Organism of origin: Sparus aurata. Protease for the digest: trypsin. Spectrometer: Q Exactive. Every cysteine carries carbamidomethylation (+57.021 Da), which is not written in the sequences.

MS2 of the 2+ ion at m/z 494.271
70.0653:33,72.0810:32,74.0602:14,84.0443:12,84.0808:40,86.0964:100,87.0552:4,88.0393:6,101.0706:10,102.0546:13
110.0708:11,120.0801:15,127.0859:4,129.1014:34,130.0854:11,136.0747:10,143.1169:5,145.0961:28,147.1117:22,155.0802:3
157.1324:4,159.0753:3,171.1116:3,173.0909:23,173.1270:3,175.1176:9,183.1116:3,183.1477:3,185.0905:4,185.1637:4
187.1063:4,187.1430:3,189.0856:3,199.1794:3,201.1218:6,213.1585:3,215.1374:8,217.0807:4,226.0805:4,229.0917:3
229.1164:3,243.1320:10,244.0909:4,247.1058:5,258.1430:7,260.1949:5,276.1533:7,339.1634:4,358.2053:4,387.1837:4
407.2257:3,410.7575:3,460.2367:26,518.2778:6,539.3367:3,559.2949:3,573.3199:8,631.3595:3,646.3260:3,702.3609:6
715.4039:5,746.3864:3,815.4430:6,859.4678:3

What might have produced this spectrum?
- TALEIPSEK 99%

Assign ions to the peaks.
70.0653 Imm-P | 74.0602 a1 | 84.0443 Imm-E-18 | 84.0808 Imm-K-17 | 86.0964 Imm-L/I | 102.0546 Imm-E | 129.1014 y1-18 | 130.0854 y1-17 | 145.0961 a2 | 147.1117 y1 | 155.0802 b2-18 | 173.0909 b2 | 185.0905 internal PS | 189.0856 internal SE-28 | 215.1374 internal LE-28 | 217.0807 internal SE | 243.1320 internal LE | 258.1430 y2-18 | 276.1533 y2 | 460.2367 y4 | 573.3199 y5 | 702.3609 y6 | 815.4430 y7

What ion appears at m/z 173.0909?
m/z 173.0909 is identified as b2, representing the first 2 residues (TA), charge 1+.

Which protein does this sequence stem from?
NADPH:adrenodoxin oxidoreductase, mitochondrial (FDXR, A0A671XEK1), residues 249 to 257.